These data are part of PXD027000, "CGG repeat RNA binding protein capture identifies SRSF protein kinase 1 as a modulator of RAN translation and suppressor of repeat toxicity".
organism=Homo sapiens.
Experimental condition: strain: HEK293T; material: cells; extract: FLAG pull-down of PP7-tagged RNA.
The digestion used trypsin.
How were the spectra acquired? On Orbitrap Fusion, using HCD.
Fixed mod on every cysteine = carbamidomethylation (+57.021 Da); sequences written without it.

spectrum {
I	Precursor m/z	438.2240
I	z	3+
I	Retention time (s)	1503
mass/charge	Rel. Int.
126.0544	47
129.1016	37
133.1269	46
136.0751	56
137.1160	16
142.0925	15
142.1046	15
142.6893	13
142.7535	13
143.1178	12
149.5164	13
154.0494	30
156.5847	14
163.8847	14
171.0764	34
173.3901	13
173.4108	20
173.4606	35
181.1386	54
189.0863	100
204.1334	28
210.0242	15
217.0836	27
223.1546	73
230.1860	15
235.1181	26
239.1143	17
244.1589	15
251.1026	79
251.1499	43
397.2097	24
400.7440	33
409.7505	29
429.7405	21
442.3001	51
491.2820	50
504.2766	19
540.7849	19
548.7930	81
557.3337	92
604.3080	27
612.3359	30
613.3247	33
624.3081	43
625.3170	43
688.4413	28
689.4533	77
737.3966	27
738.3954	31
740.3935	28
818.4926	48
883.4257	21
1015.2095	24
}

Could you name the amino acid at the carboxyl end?
R (arginine).

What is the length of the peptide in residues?
The peptide is 10 residues long.

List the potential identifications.
SEDYEK(+4.03)DK(+4.03)ER(+6.02) [very high]

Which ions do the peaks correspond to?
* 136.08 = imm(Y)
* 181.14 = y1
* 189.09 = a2
* 217.08 = b2
* 400.74 = y6-H2O(2+)
* 409.75 = y6(2+)
* 442.30 = y3
* 491.28 = y7(2+)
* 548.79 = y8(2+)
* 557.33 = y4
* 604.31 = y9-H2O(2+)
* 613.32 = y9(2+)
* 689.45 = y5
* 818.49 = y6

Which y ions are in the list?
y1, y3, y4, y5, y6, y7, y8 and y9.